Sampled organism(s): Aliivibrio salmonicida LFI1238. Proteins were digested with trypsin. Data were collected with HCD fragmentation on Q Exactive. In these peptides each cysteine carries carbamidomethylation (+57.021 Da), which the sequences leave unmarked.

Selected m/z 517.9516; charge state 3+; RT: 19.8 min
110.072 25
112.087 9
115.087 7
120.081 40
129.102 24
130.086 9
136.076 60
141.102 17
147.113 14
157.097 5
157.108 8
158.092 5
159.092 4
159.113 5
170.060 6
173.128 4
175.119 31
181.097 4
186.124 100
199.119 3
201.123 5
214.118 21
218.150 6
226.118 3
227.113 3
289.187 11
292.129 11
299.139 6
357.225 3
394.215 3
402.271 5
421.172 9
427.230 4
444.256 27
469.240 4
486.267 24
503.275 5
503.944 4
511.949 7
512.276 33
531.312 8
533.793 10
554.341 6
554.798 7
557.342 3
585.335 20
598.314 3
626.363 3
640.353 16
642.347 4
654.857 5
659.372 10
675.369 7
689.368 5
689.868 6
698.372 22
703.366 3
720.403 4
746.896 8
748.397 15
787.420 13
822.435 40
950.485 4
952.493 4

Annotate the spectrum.
136.08 is immonium Y | 120.08 is immonium F | 512.28 is precursor-NH3+++ | 175.12 is y1 | 444.26 is y4 | 486.27 is b4 | 698.37 is y12++ | 214.12 is y4-NH3++ | 585.34 is b5 | 640.35 is y6-NH3 | 748.40 is b6 | 787.42 is y7-NH3 | 533.79 is y9++ | 112.09 is immonium R-NH3 | 157.11 is y1-H2O | 511.95 is precursor-H2O+++ | 554.80 is b9++ | 689.87 is b12++ iso1 | 201.12 is int. SL | 654.86 is y11++ | 158.09 is y1-NH3 | 689.37 is b12++ | 469.24 is b4-NH3 | 173.13 is int. SL-CO | 720.40 is a6 | 952.49 is b8 | 950.49 is y8-NH3 | 427.23 is y4-NH3 | 557.34 is a5 | 357.23 is b3 | 394.22 is y7-NH3++ | 598.31 is y10++ | 227.11 is b2-NH3

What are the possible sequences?
#1 RSLEVYFGRPTAR [near certain]

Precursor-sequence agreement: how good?
Error +0.8 ppm vs. calculated m/z 517.9512.